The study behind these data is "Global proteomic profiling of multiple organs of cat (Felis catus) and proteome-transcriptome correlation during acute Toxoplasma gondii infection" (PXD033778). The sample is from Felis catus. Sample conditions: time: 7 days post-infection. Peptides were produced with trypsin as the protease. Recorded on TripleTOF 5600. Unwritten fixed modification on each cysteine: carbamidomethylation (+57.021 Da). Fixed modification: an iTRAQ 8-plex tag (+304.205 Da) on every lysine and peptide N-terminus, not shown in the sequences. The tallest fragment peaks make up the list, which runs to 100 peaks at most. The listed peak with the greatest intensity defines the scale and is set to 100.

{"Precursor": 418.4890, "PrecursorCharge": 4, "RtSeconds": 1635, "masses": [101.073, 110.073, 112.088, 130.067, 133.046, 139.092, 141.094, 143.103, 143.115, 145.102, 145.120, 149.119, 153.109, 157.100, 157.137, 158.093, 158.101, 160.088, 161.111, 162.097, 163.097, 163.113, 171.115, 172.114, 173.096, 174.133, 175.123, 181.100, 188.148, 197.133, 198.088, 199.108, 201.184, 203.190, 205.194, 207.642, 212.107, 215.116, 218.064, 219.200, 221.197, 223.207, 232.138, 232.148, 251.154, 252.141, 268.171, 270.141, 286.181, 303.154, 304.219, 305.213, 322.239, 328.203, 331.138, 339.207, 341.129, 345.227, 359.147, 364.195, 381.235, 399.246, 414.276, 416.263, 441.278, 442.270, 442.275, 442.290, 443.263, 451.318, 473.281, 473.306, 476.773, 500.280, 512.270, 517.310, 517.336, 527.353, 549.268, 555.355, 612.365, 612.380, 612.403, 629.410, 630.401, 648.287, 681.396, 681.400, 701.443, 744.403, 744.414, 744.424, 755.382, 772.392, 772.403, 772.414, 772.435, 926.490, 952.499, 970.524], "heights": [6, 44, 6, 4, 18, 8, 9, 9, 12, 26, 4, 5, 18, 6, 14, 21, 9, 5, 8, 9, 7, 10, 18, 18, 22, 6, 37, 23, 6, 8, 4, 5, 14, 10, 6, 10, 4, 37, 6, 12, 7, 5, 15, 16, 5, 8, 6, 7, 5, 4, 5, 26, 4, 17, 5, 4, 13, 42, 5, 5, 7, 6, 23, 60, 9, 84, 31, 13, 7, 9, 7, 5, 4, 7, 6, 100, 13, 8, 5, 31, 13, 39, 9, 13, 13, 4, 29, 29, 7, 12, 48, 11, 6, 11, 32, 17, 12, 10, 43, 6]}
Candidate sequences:
- HLGCPTAITAIGR (99%)
Theoretical neutral mass: 1669.9241 Da | Mass error: +1.7 ppm | Matched intensity: 49% | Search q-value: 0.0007 | Protein: SRCR domain-containing protein (CD163, A0ABI7XY34) | Position in protein: 334-346 | Species: Felis catus | Measured neutral mass: 1669.927 Da
Marked peaks: 232.138 y2 +GR, 345.227 y3 +I, 416.263 y4 +A, 517.310 y5 +T, 630.401 y6 +I, 701.443 y7 +A, 442.270 b1 +H, 555.355 b2 +L, 612.380 b3 +G, 772.403 b4 +C, 970.524 b6 +PT, 158.093 y1-NH3, 215.116 y2-NH3, 328.203 y3-NH3, 500.280 y5-NH3, 952.499 b6-H2O, 512.270 b7-H2O²⁺, 414.276 a1, 527.353 a2, 744.414 a4, 171.115 int LG, 199.108 int PT, 110.073 imm(H), 112.088 imm(R-NH3), 305.213 whole tag